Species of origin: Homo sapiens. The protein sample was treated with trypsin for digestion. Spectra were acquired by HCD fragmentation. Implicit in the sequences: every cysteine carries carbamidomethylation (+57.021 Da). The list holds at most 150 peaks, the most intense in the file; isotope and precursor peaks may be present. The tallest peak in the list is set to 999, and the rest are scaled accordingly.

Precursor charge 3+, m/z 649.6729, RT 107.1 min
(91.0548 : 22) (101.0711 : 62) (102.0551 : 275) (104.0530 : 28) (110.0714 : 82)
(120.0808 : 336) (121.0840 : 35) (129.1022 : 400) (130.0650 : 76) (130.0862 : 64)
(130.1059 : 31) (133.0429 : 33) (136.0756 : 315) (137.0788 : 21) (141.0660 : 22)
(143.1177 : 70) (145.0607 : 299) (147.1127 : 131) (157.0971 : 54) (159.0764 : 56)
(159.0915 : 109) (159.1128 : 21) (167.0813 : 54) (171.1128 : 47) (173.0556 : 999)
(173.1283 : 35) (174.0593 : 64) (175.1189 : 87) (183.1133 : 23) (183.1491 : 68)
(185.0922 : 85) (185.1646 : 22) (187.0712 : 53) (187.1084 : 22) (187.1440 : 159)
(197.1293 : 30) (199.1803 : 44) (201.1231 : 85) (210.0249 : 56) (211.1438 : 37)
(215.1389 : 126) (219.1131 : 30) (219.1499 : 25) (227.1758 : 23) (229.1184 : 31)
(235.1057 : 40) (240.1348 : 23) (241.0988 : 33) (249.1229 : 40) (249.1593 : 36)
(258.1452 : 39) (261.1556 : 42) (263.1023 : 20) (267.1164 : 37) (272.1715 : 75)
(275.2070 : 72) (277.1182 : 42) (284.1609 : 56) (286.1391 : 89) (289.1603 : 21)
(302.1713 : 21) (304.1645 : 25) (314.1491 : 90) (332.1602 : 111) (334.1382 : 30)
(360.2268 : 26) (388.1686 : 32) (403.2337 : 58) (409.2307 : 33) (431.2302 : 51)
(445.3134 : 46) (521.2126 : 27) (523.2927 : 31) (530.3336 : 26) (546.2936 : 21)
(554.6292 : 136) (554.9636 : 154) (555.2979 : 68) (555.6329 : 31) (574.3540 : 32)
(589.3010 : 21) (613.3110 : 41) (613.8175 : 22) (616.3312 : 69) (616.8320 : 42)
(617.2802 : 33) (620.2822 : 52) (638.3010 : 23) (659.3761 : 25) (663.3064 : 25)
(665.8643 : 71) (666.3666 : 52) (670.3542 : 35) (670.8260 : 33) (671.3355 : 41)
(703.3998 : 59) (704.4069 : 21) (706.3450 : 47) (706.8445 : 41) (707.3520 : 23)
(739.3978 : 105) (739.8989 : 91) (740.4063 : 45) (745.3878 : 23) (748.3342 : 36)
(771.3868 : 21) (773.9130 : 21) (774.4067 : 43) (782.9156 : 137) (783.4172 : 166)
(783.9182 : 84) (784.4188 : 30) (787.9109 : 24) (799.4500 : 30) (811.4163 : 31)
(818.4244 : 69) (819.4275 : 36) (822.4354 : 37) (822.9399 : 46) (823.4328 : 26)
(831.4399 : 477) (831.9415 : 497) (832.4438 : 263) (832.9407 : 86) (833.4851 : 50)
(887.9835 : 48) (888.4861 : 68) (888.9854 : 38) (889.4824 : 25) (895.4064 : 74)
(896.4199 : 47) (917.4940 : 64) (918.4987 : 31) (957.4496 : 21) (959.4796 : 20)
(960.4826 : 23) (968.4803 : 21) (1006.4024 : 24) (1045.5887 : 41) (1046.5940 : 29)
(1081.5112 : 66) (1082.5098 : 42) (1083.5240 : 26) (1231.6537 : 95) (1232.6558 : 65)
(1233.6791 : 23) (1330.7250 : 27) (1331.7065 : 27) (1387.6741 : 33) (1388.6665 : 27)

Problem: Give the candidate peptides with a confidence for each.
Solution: (+43.01)-ELPSFVGEKVDEEGLKK
P(correct): 99%

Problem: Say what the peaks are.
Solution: y1 (147.11); y2 (275.21); y4 (445.31); y5 (574.35); y6 (703.40); y7 (818.42); y8 (917.49); y9 (1045.59); y9(2+) (523.29); y11 (1231.65); y11(2+) (616.33); y12 (1330.73); y12(2+) (665.86); y13(2+) (739.40); y14(2+) (782.92); y15(2+) (831.44); y15(3+) (554.63); y16(2+) (887.98); b1 (173.06); b2 (286.14); y1-H2O (129.10); y1-NH3 (130.09); y14-H2O(2+) (773.91); y14-NH3(2+) (774.41); y15-H2O(2+) (822.44); a1 (145.06); a2 (258.15); internal GL-CO (143.12); internal VG (157.10); internal GE-CO (159.08); internal PS-H2O (167.08); internal GL (171.11); internal LP-CO (183.15); internal PS (185.09); internal GE (187.07); internal LP (211.14); internal SF (235.11); internal FVG (304.16); internal PSF-H2O (314.15); internal PSF (332.16); internal PSFV (431.23); imm(E) (102.06); imm(F) (120.08); imm(F) isotope (121.08); y1-H2O isotope (130.11); b1 isotope (174.06); y15(3+) isotope (554.96); y15(3+) 2nd isotope (555.30); y15(3+) 3rd isotope (555.63); y11(2+) isotope (616.83); y12(2+) isotope (666.37); y6 isotope (704.41); y13(2+) isotope (739.90); y13(2+) 2nd isotope (740.41); y14(2+) isotope (783.42); y14(2+) 2nd isotope (783.92); y14(2+) 3rd isotope (784.42); y7 isotope (819.43); y15-H2O(2+) isotope (822.94); y15(2+) isotope (831.94); y15(2+) 2nd isotope (832.44); y15(2+) 3rd isotope (832.94); y16(2+) isotope (888.49); y16(2+) 2nd isotope (888.99); y16(2+) 3rd isotope (889.48); y8 isotope (918.50); y9 isotope (1046.59); y11 isotope (1232.66)